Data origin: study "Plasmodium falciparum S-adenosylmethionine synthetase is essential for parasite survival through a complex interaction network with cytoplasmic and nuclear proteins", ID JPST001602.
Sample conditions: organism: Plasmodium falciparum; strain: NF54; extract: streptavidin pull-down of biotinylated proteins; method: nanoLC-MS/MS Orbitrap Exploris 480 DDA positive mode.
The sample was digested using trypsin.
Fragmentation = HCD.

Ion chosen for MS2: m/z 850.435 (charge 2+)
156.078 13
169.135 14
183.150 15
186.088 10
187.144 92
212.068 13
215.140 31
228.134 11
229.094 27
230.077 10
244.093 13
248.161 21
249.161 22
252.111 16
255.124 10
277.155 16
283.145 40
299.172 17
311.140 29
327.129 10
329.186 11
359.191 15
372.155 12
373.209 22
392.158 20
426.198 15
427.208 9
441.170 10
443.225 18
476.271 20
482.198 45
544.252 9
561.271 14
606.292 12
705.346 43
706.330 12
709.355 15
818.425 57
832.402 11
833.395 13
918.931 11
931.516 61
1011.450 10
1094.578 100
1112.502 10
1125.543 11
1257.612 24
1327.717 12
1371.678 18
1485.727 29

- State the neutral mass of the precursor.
  Result 1698.855 Da; calc: (m/z − 1.00728) × 2.

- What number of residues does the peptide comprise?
  Number of residues: 14.

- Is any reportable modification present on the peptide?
  The answer is no.

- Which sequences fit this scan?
  TLNNYYLLNDVETK, very high, 99%

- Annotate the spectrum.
  248.161 (y2), 476.271 (y4), 705.346 (y6), 818.425 (y7), 931.516 (y8), 1094.578 (y9), 1371.678 (y11), 1485.727 (y12), 215.140 (b2), 329.186 (b3), 443.225 (b4), 606.292 (b5), 359.191 (y3-18), 426.198 (b4-17), 187.144 (a2), 228.134 (internal-LN), 229.094 (internal-NN), 230.077 (internal-ND), 249.161 (internal-YL-28), 277.155 (internal-YL), 392.158 (internal-NNY)

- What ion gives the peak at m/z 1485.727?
  Peak m/z 1485.727 -> y12: the last 12 residues (NNYYLLNDVETK), charge 1+.

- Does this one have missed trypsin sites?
  It has none.